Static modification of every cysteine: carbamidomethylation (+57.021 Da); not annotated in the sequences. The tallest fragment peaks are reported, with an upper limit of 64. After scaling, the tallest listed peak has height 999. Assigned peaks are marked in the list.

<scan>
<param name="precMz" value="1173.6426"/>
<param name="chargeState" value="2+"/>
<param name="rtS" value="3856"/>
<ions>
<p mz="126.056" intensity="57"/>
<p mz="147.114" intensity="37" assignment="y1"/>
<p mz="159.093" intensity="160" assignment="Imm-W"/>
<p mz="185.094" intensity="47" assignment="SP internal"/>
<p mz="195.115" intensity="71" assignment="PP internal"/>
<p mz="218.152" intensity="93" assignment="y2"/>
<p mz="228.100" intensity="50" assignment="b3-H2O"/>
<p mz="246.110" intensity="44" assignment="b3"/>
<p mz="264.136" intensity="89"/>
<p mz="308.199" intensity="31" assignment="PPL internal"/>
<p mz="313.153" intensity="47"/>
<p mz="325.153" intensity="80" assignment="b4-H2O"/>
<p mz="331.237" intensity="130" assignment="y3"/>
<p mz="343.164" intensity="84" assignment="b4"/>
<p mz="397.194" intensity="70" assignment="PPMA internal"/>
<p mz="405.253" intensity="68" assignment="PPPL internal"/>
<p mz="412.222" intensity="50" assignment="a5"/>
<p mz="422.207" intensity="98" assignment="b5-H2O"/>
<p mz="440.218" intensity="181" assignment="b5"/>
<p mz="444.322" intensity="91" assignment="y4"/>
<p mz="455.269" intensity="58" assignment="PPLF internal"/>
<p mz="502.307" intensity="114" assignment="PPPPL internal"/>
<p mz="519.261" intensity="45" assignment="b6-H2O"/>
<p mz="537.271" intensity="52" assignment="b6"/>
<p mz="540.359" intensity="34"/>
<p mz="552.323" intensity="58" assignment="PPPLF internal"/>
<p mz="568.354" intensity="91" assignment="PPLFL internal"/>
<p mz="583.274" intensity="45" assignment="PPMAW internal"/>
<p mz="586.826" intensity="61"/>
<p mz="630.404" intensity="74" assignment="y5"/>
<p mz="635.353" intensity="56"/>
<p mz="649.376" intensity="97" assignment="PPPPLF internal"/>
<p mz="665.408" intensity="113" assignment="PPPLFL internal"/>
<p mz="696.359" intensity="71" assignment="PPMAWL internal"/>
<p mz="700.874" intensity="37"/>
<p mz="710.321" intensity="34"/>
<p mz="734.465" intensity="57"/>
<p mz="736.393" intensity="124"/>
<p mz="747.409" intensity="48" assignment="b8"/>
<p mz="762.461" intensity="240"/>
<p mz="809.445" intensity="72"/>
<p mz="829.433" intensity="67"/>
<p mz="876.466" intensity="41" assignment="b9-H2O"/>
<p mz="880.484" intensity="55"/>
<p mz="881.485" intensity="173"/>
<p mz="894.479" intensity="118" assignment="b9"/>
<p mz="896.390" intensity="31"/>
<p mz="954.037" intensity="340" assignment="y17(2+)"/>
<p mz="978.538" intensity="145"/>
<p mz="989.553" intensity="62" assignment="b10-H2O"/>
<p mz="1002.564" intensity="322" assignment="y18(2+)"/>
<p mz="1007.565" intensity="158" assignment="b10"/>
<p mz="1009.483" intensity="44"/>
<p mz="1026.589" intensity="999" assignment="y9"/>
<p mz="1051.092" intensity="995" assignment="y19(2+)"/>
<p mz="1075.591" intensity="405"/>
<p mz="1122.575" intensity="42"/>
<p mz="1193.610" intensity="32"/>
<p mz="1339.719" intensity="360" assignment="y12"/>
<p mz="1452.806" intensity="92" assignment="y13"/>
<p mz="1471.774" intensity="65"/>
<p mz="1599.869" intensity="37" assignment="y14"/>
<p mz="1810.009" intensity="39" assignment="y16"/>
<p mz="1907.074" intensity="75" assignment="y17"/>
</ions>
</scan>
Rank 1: TGSPPPPLFLPTDPPMAWLLAK
Confidence: secure
PTMs: none | Theoretical neutral mass: 2345.2494 Da | Precursor mass error: +9.1 ppm | Share of listed intensity explained: 75% | Protein: Polyunsaturated fatty acid lipoxygenase ALOX15 (ALOX15, P16050) | Species: Homo sapiens | Stretches of unproven order: T1-S3, P7-L8, P11-D13, P14-A17

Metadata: The sample was taken from Homo sapiens. Digested with trypsin. MS2 fragmentation method: HCD.